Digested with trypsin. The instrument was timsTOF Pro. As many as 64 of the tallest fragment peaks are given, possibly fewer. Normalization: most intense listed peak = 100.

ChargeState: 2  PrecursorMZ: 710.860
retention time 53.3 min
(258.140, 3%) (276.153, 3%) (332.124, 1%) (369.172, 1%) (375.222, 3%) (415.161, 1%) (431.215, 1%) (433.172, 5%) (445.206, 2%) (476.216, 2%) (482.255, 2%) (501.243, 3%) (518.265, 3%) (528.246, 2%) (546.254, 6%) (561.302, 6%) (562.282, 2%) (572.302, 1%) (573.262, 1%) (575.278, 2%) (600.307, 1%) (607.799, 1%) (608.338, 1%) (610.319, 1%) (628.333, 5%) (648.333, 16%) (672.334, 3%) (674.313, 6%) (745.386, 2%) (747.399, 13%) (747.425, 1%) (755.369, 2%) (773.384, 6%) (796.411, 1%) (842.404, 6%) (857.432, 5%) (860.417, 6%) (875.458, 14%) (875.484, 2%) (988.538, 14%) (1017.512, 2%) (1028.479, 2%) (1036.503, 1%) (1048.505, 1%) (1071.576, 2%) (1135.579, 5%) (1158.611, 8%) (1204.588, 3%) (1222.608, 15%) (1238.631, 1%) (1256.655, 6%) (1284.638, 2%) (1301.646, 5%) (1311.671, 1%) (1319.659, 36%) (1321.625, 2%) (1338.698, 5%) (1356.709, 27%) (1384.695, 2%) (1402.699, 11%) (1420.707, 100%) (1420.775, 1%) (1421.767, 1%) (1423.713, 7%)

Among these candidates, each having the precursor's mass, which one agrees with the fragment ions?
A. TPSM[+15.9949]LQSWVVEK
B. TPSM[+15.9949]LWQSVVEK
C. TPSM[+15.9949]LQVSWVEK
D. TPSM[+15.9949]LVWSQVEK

Answer: C
A count of matched b and y ions gives 11 for A, 9 for B, 15 for C and 9 for D.

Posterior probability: 99%
Peak identities: y_2 +EK (276.153), y_3 +V (375.222), y_4 +W (561.302), y_5 +S (648.333), y_6 +V (747.399), y_7 +Q (875.458), y_8 +L (988.538), y_9 +M[+15.9949] (1135.579), y_10 +S (1222.608), y_11 +P (1319.659), b_4 (433.172), b_5 +L (546.254), b_6 +Q (674.313), b_7 +V (773.384), b_8 +S (860.417), y_9-CH4SO (1071.576), y_10-CH4SO (1158.611), y_10-H2O (1204.588), y_11-H2O (1301.646), b_4-CH4SO (369.172), b_4-H2O (415.161), b_5-CH4SO (482.255), b_5-H2O (528.246), b_6-CH4SO (610.319), b_7-H2O (755.369), b_8-CH4SO (796.411), b_8-H2O (842.404), b_9-H2O (1028.479), a_3 (258.140), a_5 (518.265), a_7 (745.386), precursor (1420.707), int PSM[+15.9949] (332.124), int PSM[+15.9949]L (445.206), int SM[+15.9949]LQ (476.216), int QVSW (501.243), int PSM[+15.9949]LQV (672.334)